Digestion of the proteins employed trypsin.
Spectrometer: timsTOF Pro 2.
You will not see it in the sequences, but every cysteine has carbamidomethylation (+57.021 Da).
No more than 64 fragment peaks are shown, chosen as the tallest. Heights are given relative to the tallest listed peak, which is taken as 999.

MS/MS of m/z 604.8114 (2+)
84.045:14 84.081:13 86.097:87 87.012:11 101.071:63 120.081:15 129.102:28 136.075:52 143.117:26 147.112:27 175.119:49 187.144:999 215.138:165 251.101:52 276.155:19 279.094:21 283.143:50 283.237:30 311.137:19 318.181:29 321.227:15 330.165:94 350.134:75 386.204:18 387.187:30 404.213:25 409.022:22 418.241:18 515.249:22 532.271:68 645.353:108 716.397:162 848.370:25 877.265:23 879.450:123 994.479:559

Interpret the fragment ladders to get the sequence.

The precursor at m/z 604.8114 with charge 2+ has a neutral mass of 1207.608 Da.

Beginning at water plus a proton (19.018), read the y ions from the C-terminus:
y1 147.112: +128.094 = K
y2 276.155: +129.043 = E
y3 404.213: +128.058 = Q
y4 532.271: +128.058 = Q
y5 645.353: +113.082 = L/I
y6 716.397: +71.044 = A
y7 879.450: +163.053 = Y
y8 994.479: +115.029 = D
Last y ion to MH+: 214.14 = maybe L/I + T; order not shown

b series, reading in from the N-terminus, initial value a proton (1.007):
b2 215.138: +214.131 = maybe L/I + T; order not shown
b3 330.165: +115.027 = D

That gives [214.131]DYALQQEK; these steps do not settle the rest. L = Leu or Ile.

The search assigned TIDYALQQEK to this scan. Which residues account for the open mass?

Gap 214.131 -> TI (214.132)
Its calculated mass is 1207.608 Da, and the precursor gives 1207.608.

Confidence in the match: secure
Fragment annotation: y1 147.112; y2 276.155; y3 404.213; y4 532.271; y5 645.353; y6 716.397; y7 879.450; y8 994.479; b2 215.138; b3 330.165; y1-H2O 129.102; y3-H2O 386.204; y3-NH3 387.187; y4-NH3 515.249; a2 187.144; int DYA 350.134; immonium E-H2O 84.045; immonium K-NH3 84.081; immonium L/I 86.097; immonium Q 101.071; immonium Y 136.075